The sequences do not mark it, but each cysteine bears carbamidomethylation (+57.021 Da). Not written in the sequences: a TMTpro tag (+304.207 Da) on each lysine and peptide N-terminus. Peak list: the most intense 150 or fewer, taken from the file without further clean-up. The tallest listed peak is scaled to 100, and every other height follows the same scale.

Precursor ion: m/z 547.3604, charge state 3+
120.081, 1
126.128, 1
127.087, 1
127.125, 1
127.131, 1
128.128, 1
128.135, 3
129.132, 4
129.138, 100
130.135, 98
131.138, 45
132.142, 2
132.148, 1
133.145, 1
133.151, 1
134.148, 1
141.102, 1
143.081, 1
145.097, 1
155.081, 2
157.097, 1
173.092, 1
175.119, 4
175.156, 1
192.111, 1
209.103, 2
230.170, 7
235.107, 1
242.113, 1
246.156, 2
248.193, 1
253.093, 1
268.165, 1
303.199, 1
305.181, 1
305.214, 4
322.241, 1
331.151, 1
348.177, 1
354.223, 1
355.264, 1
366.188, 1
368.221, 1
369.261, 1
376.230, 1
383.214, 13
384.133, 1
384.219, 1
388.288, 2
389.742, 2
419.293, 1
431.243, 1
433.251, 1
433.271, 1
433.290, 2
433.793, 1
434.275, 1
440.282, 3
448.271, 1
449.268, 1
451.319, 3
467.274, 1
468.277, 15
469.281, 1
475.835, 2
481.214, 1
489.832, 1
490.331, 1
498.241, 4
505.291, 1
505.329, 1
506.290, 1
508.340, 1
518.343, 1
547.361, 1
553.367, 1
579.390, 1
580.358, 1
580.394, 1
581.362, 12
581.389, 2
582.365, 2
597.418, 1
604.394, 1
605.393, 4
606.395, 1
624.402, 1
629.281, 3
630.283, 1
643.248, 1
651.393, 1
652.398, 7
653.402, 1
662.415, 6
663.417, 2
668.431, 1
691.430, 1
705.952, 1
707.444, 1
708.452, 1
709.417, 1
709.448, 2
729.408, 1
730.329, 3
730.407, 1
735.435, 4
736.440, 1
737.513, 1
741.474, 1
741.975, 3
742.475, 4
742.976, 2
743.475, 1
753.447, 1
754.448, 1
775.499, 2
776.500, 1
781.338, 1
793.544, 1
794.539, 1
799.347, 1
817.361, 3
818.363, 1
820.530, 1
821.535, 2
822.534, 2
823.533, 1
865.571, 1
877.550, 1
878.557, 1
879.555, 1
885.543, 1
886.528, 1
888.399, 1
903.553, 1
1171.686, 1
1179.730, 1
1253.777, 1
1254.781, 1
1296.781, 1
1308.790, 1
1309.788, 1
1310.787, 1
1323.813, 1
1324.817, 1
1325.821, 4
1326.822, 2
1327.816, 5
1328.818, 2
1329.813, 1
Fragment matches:
ion	m/z
y1	451.319
y2	508.340
y3	605.393
y3^2	303.199
y4	662.415
y5	775.499
y6	903.553
b1	737.513
b1^2	369.261
b2	865.571
b2^2	433.290
b3^2	489.832
b4^2	518.343
y2-H2O	490.331
y6-NH3	886.528
prec^3	547.361
cleaved tag	305.214
reporter	126.128
reporter	127.125
reporter	127.131
reporter	128.128
reporter	128.135
reporter	129.132
reporter	129.138
reporter	130.135
reporter	131.138
reporter	132.142
reporter	132.148
reporter	133.145
reporter	133.151
reporter	134.148
b2^2 M+1	433.793
y3 M+1	606.395
y4 M+1	663.417
y5 M+1	776.500
Top candidate: KQLGPGK (confidence 0.90)
Modified residues: only the fixed ones
Formula: C56[13C]21H133N13[15N]6O18
Monoisotopic mass: 1639.0603 Da
Share of listed intensity explained: 61%
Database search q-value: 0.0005
Measured neutral mass: 1639.059 Da
Order not shown by the fragments: none
Probable co-eluting peptide: YLATASTMDHAR (3+, m/z 547.62): y1 175.119, y2 246.156, y3 383.214, y4 498.241, b2 581.362, y5 629.281, b3 652.398, y6 730.329, b4 753.447, y7 817.361, y8 888.399

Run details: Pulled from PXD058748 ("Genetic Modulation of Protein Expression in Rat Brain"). Species sampled: Rattus norvegicus. Sample details: material: whole brain. Proteins were proteolysed with trypsin. Instrument and fragmentation method: Orbitrap Fusion, HCD.